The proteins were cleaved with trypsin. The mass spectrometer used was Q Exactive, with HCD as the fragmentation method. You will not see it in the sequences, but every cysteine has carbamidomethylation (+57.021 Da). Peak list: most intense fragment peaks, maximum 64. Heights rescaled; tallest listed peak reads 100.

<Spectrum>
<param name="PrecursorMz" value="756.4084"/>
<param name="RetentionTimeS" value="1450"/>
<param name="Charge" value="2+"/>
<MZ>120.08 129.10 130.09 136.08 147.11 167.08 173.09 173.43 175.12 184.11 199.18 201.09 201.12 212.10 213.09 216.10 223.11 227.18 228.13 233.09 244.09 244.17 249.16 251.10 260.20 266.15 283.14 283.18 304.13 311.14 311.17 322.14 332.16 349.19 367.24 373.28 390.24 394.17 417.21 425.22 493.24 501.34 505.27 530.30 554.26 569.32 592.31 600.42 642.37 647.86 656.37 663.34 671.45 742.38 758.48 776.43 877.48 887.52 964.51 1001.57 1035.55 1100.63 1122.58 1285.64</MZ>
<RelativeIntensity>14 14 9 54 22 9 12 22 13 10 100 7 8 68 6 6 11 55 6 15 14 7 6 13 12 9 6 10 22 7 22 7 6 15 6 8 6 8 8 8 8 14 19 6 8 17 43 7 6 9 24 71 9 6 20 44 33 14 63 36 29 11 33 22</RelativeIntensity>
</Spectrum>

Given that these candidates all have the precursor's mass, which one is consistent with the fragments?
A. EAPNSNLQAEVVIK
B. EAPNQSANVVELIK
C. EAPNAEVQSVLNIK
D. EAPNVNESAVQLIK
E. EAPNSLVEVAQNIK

Option D. b and y ions that find a matching peak: 5 for A, 6 for B, 5 for C, 12 for D and 5 for E.

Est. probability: 99%
Peaks accounted for: [(1001.57, "y9"), (656.37, "y12(2+)"), (147.11, "y1"), (758.48, "y7"), (129.10, "y1-H2O"), (887.52, "y8"), (501.34, "y4"), (260.20, "y2"), (173.09, "a2"), (1100.63, "y10"), (647.86, "y12-NH3(2+)"), (671.45, "y6"), (130.09, "y1-NH3"), (493.24, "b5-H2O"), (373.28, "y3"), (394.17, "b4-H2O"), (600.42, "y5"), (201.09, "b2")]